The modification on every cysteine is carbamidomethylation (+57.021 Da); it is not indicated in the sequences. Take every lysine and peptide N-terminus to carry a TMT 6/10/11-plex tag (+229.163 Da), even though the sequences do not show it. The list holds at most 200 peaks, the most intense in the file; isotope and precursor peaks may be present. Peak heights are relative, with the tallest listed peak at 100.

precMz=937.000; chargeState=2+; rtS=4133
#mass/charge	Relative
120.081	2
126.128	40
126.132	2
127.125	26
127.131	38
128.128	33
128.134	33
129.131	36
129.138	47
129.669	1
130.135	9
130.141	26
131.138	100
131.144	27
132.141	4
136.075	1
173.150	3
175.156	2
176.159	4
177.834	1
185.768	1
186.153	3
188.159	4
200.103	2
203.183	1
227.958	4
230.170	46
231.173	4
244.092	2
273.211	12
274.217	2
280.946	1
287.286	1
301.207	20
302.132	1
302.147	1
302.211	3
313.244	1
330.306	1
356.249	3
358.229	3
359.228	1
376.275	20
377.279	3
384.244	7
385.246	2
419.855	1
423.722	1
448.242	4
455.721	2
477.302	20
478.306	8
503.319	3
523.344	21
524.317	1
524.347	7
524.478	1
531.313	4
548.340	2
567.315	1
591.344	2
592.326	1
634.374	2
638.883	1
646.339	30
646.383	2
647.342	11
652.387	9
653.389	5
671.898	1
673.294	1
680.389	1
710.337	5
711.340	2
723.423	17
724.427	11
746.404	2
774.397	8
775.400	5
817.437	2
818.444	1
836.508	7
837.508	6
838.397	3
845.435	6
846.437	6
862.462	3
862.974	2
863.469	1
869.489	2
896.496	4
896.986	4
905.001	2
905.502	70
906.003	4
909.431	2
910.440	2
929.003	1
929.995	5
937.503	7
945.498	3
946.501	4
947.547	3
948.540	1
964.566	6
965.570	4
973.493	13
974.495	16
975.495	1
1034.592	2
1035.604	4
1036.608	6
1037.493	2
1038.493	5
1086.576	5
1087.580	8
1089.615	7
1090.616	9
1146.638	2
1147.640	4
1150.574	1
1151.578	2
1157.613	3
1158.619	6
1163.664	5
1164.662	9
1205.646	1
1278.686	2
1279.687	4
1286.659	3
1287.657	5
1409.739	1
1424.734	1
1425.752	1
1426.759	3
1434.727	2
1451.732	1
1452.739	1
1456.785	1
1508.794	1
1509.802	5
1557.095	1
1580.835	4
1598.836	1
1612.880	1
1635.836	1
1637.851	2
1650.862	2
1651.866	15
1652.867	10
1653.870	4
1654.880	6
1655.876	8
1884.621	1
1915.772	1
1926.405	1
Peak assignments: 131.138 = reporter; 129.138 = reporter; 230.170 = cleaved tag; 126.128 = reporter; 127.131 = reporter; 129.131 = reporter; 128.134 = reporter; 128.128 = reporter; 646.339 = b4-CH4SO; 131.144 = reporter; 130.141 = reporter; 127.125 = reporter; 523.344 = y2; 376.275 = y1; 301.207 = b1; 723.423 = y4; 973.493 = b7-CH4SO; 273.211 = a1; 647.342 = b4-CH4SO isotope; 724.427 = y4 isotope; 130.135 = reporter; 652.387 = y3; 774.397 = b5-CH4SO; 836.508 = y5; 384.244 = b2-CH4SO; 524.347 = y2 isotope; 837.508 = y5 isotope; 846.437 = b6-CH4SO isotope; 845.435 = b6-CH4SO; 964.566 = y6; 1086.576 = b8-CH4SO; 653.389 = y3 isotope; 775.400 = b5-CH4SO isotope; 710.337 = b4; 1163.664 = y8; 132.141 = reporter isotope; 965.570 = y6 isotope; 231.173 = cleaved tag isotope; 1035.604 = y7; 448.242 = b2; 531.313 = b3-CH4SO; 947.547 = y6-NH3; 1157.613 = b9-CH4SO; 838.397 = b5; 377.279 = y1 isotope; 302.211 = b1 isotope; 1286.659 = b10-CH4SO; 1037.493 = b7; 910.440 = b6 isotope; 909.431 = b6; 711.340 = b4 isotope; 1146.638 = y8-NH3; 126.132 = reporter; 385.246 = b2-CH4SO isotope; 905.001 = p-CH4SO^2; 274.217 = a1 isotope; 120.081 = immonium F; 1151.578 = b8 isotope; 634.374 = y3-H2O; 1278.686 = y9; 1508.794 = y11-CH4SO; 1425.752 = y10; 1150.574 = b8; 567.315 = a3
Best candidate: AM[+15.9949]FDQAQIAEFK 99%
Modified residues: oxidation on M2; Chemical formula: C79[13C]8H135N17[15N]2O24S; Calculated monoisotopic mass: 1871.9857 Da; Matched intensity: 68%; Bonds covered: 11 of 11; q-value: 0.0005; From protein: Myosin regulatory light chain sqh (sqh, P40423); Location: 26-37; Measured neutral mass: 1871.985 Da; Termini: one end was not made by the enzyme; Order not shown by the fragments: none

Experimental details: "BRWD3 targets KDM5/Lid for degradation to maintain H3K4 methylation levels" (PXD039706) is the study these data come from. In terms of species, the sample is from Drosophila melanogaster. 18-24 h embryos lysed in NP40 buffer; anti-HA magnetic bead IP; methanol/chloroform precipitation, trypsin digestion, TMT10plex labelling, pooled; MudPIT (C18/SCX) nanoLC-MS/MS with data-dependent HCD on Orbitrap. Protein cleavage by trypsin. Instrument used: Orbitrap Fusion. Fragmentation used: HCD.